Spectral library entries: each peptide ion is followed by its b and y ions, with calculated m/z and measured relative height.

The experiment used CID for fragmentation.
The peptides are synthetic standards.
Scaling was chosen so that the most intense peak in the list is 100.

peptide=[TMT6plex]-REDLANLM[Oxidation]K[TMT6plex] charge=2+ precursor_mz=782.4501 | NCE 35
376.276 → 1 (y1)
386.271 → 1 (b1)
630.341 → 9 (b3)
750.438 → 100 (y4)
934.559 → 5 (y6)

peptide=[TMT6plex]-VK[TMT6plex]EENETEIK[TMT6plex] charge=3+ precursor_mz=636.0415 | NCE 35
329.239 → 10 (b1)
343.752 → 10 (b2(2+))
376.276 → 41 (y1)
408.273 → 35 (b3(2+))
472.794 → 63 (b4(2+))
481.771 → 8 (y6(2+))
489.360 → 51 (y2)
529.816 → 35 (b5(2+))
594.337 → 78 (b6(2+))
618.402 → 45 (y3)
644.861 → 20 (b7(2+))
686.497 → 2 (b2)
709.382 → 100 (b8(2+))
719.450 → 47 (y4)
765.924 → 35 (b9(2+))
789.443 → 18 (y9(2+))
815.539 → 4 (b3)
848.493 → 14 (y5)
944.582 → 4 (b4)
962.536 → 22 (y6)
1058.625 → 2 (b5)
1091.578 → 8 (y7)
1187.667 → 4 (b6)
1220.621 → 4 (y8)
1417.757 → 2 (b8)

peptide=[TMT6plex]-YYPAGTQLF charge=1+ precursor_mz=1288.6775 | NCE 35
393.234 → 10 (b1)
556.297 → 49 (b2)
653.350 → 4 (b3)
724.387 → 21 (b4)
733.388 → 42 (y7)
781.408 → 15 (b5)
882.456 → 24 (b6)
896.451 → 39 (y8)
1010.514 → 73 (b7)
1123.599 → 100 (b8)

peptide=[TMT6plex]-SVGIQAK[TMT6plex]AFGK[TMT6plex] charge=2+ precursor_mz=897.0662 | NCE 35
317.202 → 37 (b1)
376.276 → 22 (y1)
416.271 → 38 (b2)
433.297 → 60 (y2)
473.292 → 67 (b3)
504.834 → 9 (y5(2+))
540.352 → 16 (y6(2+))
571.869 → 22 (b7(2+))
580.366 → 64 (y3)
586.376 → 66 (b4)
604.382 → 24 (y7(2+))
607.387 → 21 (b8(2+))
651.403 → 100 (y4)
660.924 → 13 (y8(2+))
680.921 → 42 (b9(2+))
689.435 → 55 (y9(2+))
709.432 → 18 (b10(2+))
714.435 → 85 (b5)
738.969 → 95 (y10(2+))
785.472 → 45 (b6)
1008.661 → 75 (y5)
1079.698 → 93 (y6)
1142.730 → 92 (b7)
1207.756 → 89 (y7)
1213.767 → 60 (b8)
1320.840 → 17 (y8)
1360.835 → 54 (b9)
1377.862 → 84 (y9)
1417.857 → 26 (b10)
1476.930 → 31 (y10)

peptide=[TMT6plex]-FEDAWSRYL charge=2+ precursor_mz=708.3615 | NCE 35
295.165 → 2 (y2)
377.239 → 6 (b1)
451.266 → 1 (y3)
455.725 → 1 (y7(2+))
506.281 → 12 (b2)
520.246 → 1 (y8(2+))
538.298 → 4 (y4)
561.282 → 43 (b7(2+))
621.308 → 100 (b3)
642.814 → 12 (b8(2+))
692.345 → 14 (b4)
724.378 → 4 (y5)
795.415 → 78 (y6)
878.425 → 11 (b5)
910.442 → 10 (y7)
965.457 → 4 (b6)
1039.484 → 5 (y8)

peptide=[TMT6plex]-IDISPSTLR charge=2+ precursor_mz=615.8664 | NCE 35
175.119 → 3 (y1)
288.203 → 2 (y2)
343.254 → 14 (b1)
389.251 → 1 (y3)
458.281 → 100 (b2)
571.365 → 13 (b3)
573.336 → 12 (y5)
658.397 → 32 (b4)
660.367 → 17 (y6)
755.450 → 3 (b5)
773.452 → 92 (y7)
842.482 → 9 (b6)
888.479 → 37 (y8)
943.530 → 13 (b7)
1056.614 → 15 (b8)

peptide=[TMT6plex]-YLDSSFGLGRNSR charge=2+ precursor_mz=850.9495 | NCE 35
376.194 → 19 (y3)
393.234 → 8 (b1)
497.265 → 2 (y9(2+))
506.318 → 6 (b2)
532.295 → 5 (y4)
540.781 → 20 (y10(2+))
589.316 → 3 (y5)
598.294 → 3 (y11(2+))
621.345 → 100 (b3)
654.836 → 5 (y12(2+))
663.356 → 8 (b10(2+))
702.401 → 6 (y6)
708.377 → 8 (b4)
720.378 → 8 (b11(2+))
759.422 → 9 (y7)
763.894 → 12 (b12(2+))
795.409 → 6 (b5)
906.490 → 6 (y8)
942.477 → 6 (b6)
993.522 → 2 (y9)
999.498 → 3 (b7)
1080.554 → 61 (y10)
1112.583 → 3 (b8)
1169.604 → 2 (b9)
1195.581 → 3 (y11)
1308.666 → 5 (y12)
1325.705 → 9 (b10)
1439.748 → 2 (b11)
1526.780 → 9 (b12)

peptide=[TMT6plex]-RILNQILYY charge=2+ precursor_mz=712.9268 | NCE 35
345.145 → 10 (y2)
363.745 → 1 (b4(2+))
386.271 → 2 (b1)
427.774 → 22 (b5(2+))
458.229 → 1 (y3)
484.316 → 44 (b6(2+))
540.858 → 100 (b7(2+))
571.313 → 2 (y4)
612.439 → 5 (b3)
622.390 → 75 (b8(2+))
726.482 → 3 (b4)
854.541 → 7 (b5)
967.625 → 15 (b6)
1080.709 → 26 (b7)
1243.772 → 2 (b8)

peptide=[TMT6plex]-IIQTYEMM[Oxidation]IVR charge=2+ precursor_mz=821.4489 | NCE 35
343.254 → 50 (b1)
456.338 → 50 (b2)
794.390 → 50 (y6)
977.551 → 100 (b6)
1299.644 → 50 (y10)

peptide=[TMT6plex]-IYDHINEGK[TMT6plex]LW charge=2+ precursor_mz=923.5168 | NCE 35
343.254 → 6 (b1)
431.255 → 1 (y5(2+))
488.277 → 3 (y6(2+))
506.318 → 9 (b2)
544.819 → 2 (y7(2+))
586.301 → 2 (b8(2+))
621.345 → 94 (b3)
670.862 → 2 (y9(2+))
675.439 → 5 (y3)
732.461 → 26 (y4)
752.393 → 15 (y10(2+))
758.403 → 29 (b4)
764.930 → 51 (b9(2+))
821.472 → 100 (b10(2+))
861.503 → 11 (y5)
871.488 → 17 (b5)
975.546 → 30 (y6)
985.530 → 6 (b6)
1088.630 → 12 (y7)
1114.573 → 13 (b7)
1171.594 → 3 (b8)
1225.689 → 77 (y8)
1340.716 → 8 (y9)
1503.779 → 10 (y10)

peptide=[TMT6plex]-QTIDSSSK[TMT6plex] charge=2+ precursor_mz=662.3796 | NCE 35
358.229 → 25 (b1)
376.276 → 38 (y1)
376.703 → 10 (y5(2+))
433.245 → 7 (y6(2+))
459.276 → 20 (b2)
463.308 → 21 (y2)
483.769 → 10 (y7(2+))
550.340 → 12 (y3)
572.361 → 31 (b3)
637.372 → 100 (y4)
687.387 → 75 (b4)
752.399 → 27 (y5)
774.419 → 7 (b5)
861.452 → 9 (b6)
865.483 → 11 (y6)
948.484 → 18 (b7)
966.531 → 36 (y7)

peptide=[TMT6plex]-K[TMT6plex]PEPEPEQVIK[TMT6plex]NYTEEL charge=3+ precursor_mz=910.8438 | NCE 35
294.218 → 3 (b1(2+))
407.265 → 39 (b3(2+))
455.792 → 6 (b4(2+))
491.235 → 3 (y4)
520.313 → 68 (b5(2+))
568.839 → 13 (b6(2+))
587.428 → 58 (b1)
619.845 → 10 (y8(2+))
633.361 → 55 (b7(2+))
654.298 → 6 (y5)
697.390 → 81 (b8(2+))
733.409 → 16 (y10(2+))
746.924 → 97 (b9(2+))
768.341 → 6 (y6)
803.466 → 48 (b10(2+))
813.523 → 29 (b3)
846.456 → 35 (y12(2+))
959.504 → 13 (y14(2+))
982.095 → 100 (b11(2+))
1039.117 → 39 (b12(2+))
1039.619 → 87 (b5)
1072.552 → 23 (y16(2+))
1120.648 → 42 (b13(2+))
1125.599 → 61 (y7)
1171.172 → 23 (b14(2+))
1235.693 → 23 (b15(2+))
1238.683 → 55 (y8)
1265.714 → 13 (b7)
1300.215 → 6 (b16(2+))
1337.751 → 19 (y9)
1393.773 → 3 (b8)
1465.810 → 10 (y10)
1492.841 → 6 (b9)
1605.925 → 3 (b10)
1691.905 → 16 (y12)
1918.001 → 6 (y14)

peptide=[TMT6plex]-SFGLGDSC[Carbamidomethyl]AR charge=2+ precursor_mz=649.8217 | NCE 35
246.156 → 4 (y2)
317.202 → 9 (b1)
406.187 → 2 (y3)
464.271 → 7 (b2)
493.219 → 100 (y4)
521.292 → 12 (b3)
608.246 → 3 (y5)
634.376 → 19 (b4)
665.267 → 6 (y6)
691.398 → 6 (b5)
778.351 → 3 (y7)
806.425 → 100 (b6)
835.373 → 12 (y8)
893.457 → 6 (b7)
982.441 → 12 (y9)
1053.487 → 8 (b8)
1124.524 → 8 (b9)

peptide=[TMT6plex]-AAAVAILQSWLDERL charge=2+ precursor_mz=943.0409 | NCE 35
288.203 → 4 (y2)
301.207 → 10 (b1)
372.244 → 13 (b2)
417.246 → 29 (y3)
443.282 → 24 (b3)
532.273 → 4 (y4)
542.350 → 23 (b4)
580.309 → 2 (y9(2+))
613.387 → 42 (b5)
636.851 → 2 (y10(2+))
645.357 → 6 (y5)
672.370 → 3 (y11(2+))
721.904 → 3 (y12(2+))
726.471 → 34 (b6)
757.422 → 6 (y13(2+))
792.941 → 9 (y14(2+))
831.436 → 14 (y6)
839.555 → 25 (b7)
877.494 → 100 (b14(2+))
918.468 → 19 (y7)
967.614 → 13 (b8)
1046.526 → 13 (y8)
1054.646 → 10 (b9)
1159.611 → 26 (y9)
1240.725 → 4 (b10)
1272.695 → 15 (y10)
1343.732 → 26 (y11)
1353.809 → 4 (b11)
1442.800 → 12 (y12)
1468.836 → 27 (b12)
1513.837 → 10 (y13)
1584.874 → 8 (y14)
1597.879 → 4 (b13)